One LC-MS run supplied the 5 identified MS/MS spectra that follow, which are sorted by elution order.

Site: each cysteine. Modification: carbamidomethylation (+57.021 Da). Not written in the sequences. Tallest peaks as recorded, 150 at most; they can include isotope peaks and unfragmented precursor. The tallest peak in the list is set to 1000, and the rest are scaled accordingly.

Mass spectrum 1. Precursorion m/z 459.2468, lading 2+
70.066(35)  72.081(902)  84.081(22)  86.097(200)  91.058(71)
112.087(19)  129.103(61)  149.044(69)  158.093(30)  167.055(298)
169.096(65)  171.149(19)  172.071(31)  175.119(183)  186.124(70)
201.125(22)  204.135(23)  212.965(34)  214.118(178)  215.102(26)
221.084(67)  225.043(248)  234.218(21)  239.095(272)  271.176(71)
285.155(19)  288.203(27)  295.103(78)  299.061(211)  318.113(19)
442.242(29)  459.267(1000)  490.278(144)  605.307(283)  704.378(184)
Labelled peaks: [(72.081, "immonium V"), (86.097, "immonium L/I"), (112.087, "immonium R-NH3"), (158.093, "y1-NH3"), (175.119, "y1"), (186.124, "a3"), (214.118, "b3"), (215.102, "VD internal"), (271.176, "y2-NH3"), (288.203, "y2"), (318.113, "DAM internal"), (490.278, "y4"), (605.307, "y5"), (704.378, "y6")]
First choice: GGVVDAMIR, high
Theoretical neutral mass: 916.4800 Da
Precursor error: -1.1 ppm
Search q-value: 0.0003

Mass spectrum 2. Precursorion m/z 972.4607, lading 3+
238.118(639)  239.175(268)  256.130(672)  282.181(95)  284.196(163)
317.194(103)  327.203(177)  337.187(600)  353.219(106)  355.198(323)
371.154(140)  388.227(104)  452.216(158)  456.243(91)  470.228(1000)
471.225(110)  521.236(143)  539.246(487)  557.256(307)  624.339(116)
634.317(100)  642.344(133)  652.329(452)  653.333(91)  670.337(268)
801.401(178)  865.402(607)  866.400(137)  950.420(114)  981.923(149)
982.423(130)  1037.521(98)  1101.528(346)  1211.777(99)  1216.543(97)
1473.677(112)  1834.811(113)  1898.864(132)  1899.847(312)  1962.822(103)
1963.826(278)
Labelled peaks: [(284.196, "b3"), (317.194, "y3"), (388.227, "y4"), (801.401, "y8-CH4SO"), (865.402, "y8"), (866.400, "y8 iso1"), (981.923, "y18++"), (982.423, "y18++ iso1"), (1037.521, "y10-CH4SO"), (1101.528, "y10"), (1216.543, "y11"), (1473.677, "y13"), (1962.822, "y18")]
First choice: LAVPASVDSIPSSAM(+15.99)QEDHVSM(+15.99)GWAAAR, fairly high
Theoretical neutral mass: 2914.3589 Da
Precursor error: +0.5 ppm
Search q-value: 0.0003

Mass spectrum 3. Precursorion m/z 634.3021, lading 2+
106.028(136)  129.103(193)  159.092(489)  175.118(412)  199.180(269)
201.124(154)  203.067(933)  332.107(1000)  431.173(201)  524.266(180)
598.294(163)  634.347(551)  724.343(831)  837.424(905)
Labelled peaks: [(159.092, "immonium W"), (175.118, "y1"), (203.067, "b2"), (332.107, "b3"), (431.173, "b4"), (524.266, "y3"), (724.343, "y5"), (837.424, "y6")]
First choice: SDEVIAEYWR, high
Theoretical neutral mass: 1266.5881 Da
Precursor error: +1.2 ppm
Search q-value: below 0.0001

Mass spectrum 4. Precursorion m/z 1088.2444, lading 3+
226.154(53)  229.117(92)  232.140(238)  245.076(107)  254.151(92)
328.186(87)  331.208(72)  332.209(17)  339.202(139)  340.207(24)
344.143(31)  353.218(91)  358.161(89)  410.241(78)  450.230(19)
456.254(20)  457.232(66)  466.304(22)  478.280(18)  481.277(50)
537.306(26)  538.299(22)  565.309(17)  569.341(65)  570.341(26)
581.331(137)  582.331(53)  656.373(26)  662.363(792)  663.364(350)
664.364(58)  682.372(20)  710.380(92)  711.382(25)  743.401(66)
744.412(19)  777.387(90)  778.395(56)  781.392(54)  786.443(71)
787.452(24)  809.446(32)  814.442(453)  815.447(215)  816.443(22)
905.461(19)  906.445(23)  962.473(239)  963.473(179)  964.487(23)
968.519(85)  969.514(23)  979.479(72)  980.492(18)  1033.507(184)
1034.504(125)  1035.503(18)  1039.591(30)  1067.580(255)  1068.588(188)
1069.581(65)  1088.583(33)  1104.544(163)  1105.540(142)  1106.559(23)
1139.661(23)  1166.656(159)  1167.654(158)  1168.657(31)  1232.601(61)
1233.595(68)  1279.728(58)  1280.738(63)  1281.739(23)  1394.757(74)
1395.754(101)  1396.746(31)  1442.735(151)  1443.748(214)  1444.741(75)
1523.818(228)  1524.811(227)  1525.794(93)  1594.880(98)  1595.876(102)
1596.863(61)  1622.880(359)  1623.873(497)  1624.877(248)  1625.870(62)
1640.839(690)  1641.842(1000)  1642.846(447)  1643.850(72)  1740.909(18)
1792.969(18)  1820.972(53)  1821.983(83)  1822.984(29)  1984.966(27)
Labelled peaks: [(229.117, "EV internal"), (232.140, "y2"), (245.076, "DE internal"), (254.151, "PGV internal"), (328.186, "VLD internal"), (331.208, "y3"), (332.209, "y3 iso1"), (339.202, "PLQ internal"), (340.207, "PLQ internal iso1"), (344.143, "DEV internal"), (353.218, "PGVV internal"), (358.161, "LDE internal"), (410.241, "PLQA internal"), (456.254, "b4"), (457.232, "VLDE internal"), (466.304, "PGVVL internal"), (478.280, "y4"), (481.277, "PLQAA internal"), (537.306, "PTPLQ internal"), (538.299, "PLQAAG internal"), (565.309, "y5"), (569.341, "b5"), (570.341, "b5 iso1"), (581.331, "PGVVLD internal"), (582.331, "PGVVLD internal iso1"), (656.373, "b6"), (662.363, "y6"), (663.364, "y6 iso1"), (664.364, "y6 iso2"), (743.401, "b7"), (777.387, "y7"), (778.395, "y7 iso1"), (786.443, "a8"), (787.452, "a8 iso1"), (814.442, "b8"), (815.447, "b8 iso1"), (816.443, "b8 iso2"), (905.461, "y8"), (962.473, "y9"), (963.473, "y9 iso1"), (968.519, "b10"), (969.514, "y29+++"), (1033.507, "y10"), (1034.504, "y10 iso1"), (1035.503, "y10 iso2"), (1039.591, "a11"), (1067.580, "b11"), (1068.588, "b11 iso1"), (1104.544, "y11"), (1105.540, "y11 iso1"), (1166.656, "b12"), (1167.654, "b12 iso1"), (1168.657, "b12 iso2"), (1232.601, "y12"), (1233.595, "y12 iso1"), (1279.728, "b13"), (1280.738, "b13 iso1"), (1281.739, "b13 iso2"), (1394.757, "b14"), (1395.754, "b14 iso1"), (1396.746, "b14 iso2"), (1442.735, "y14"), (1443.748, "y14 iso1"), (1444.741, "y14 iso2"), (1523.818, "b15"), (1524.811, "b15 iso1"), (1525.794, "y15-H2O"), (1594.880, "a16"), (1595.876, "a16 iso1"), (1622.880, "b16"), (1623.873, "b16 iso1"), (1624.877, "b16 iso2"), (1625.870, "b16 iso3"), (1640.839, "y16"), (1641.842, "y16 iso1"), (1642.846, "y16 iso2"), (1643.850, "y16 iso3"), (1792.969, "a18"), (1820.972, "b18"), (1821.983, "b18 iso1"), (1822.984, "b18 iso2")]
First choice: AREVLSSAPGVVLDEVPTPLQAAGQDPSFVGR, high
Theoretical neutral mass: 3261.6994 Da
Precursor error: +3.7 ppm
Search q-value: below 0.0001

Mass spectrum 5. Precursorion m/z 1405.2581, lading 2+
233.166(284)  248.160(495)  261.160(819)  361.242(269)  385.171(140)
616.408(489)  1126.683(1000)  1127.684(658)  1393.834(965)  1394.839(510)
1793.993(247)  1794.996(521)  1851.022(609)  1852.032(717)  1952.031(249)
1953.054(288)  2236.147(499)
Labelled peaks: [(233.166, "a2"), (248.160, "y2"), (261.160, "b2"), (361.242, "y3"), (385.171, "PDAT internal"), (616.408, "y6"), (1126.683, "y12"), (1127.684, "y12 iso1"), (1393.834, "y15"), (1394.839, "y15 iso1"), (1793.993, "y19"), (1794.996, "y19 iso1"), (1851.022, "y20"), (1852.032, "y20 iso1")]
First choice: FIVTNPDATGPSTDGPLPATGAIAALITK, fairly high
Theoretical neutral mass: 2808.4909 Da
Precursor error: +3.8 ppm
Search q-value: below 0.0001

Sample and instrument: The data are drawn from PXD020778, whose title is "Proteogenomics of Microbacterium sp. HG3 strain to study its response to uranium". The sample material stems from Microbacterium sp. Enzyme used for proteolysis: trypsin. The mass spectrometer was Q Exactive HF.